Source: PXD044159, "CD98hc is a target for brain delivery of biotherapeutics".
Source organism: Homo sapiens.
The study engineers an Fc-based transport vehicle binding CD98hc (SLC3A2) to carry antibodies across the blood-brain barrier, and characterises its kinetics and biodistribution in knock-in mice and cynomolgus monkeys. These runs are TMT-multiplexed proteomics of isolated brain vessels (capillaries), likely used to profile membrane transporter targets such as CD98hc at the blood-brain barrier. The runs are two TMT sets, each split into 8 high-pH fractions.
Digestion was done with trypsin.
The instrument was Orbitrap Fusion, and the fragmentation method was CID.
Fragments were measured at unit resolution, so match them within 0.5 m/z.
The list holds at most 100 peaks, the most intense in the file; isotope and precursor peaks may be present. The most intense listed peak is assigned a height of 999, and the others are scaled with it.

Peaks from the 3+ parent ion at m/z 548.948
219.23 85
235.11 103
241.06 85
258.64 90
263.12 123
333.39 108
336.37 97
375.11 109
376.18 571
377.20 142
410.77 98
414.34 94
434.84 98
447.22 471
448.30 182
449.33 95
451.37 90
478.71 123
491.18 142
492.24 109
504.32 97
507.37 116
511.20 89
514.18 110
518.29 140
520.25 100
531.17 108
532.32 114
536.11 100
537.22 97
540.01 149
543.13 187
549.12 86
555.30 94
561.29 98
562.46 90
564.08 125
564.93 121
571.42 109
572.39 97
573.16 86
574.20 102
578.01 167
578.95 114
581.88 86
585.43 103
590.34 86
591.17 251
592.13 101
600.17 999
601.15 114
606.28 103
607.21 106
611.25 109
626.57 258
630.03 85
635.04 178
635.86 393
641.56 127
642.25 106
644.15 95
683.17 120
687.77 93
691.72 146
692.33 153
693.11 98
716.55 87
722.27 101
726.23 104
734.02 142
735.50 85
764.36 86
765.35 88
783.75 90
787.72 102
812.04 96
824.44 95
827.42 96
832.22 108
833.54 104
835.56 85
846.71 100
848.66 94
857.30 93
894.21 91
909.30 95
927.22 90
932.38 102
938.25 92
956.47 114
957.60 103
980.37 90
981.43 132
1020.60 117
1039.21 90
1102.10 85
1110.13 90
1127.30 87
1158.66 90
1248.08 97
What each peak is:
376.18,y1
447.22,y2
518.29,y3
641.56,y10 2+
691.72,y11 2+
765.35,y12 2+
263.12,b2
536.11,b5
764.36,b7
980.37,b9
1127.30,b10
600.17,b11 2+
235.11,a2
555.30,y8 2+ or b10-H2O 2+
543.13,precursor-H2O 3+
377.20,y1 M+1
448.30,y2 M+1
Interpretation: DFTATDLSEFAAK[+229.1629] (0.99)
Modifications: a TMT 6/10/11-plex tag on K13
Molecular formula: C71[13C]4H114N15[15N]O25
Theoretical neutral mass: 1643.8246 Da
Explained intensity: 29%
Bond coverage: 9 of 12
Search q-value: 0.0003
From protein: 3-ketoacyl-CoA thiolase, mitochondrial (ACAA2, P42765)
Location: 26-38
Neutral mass: 1643.822 Da
Order not shown by the fragments: A4-T5, D6-L7, S8-E9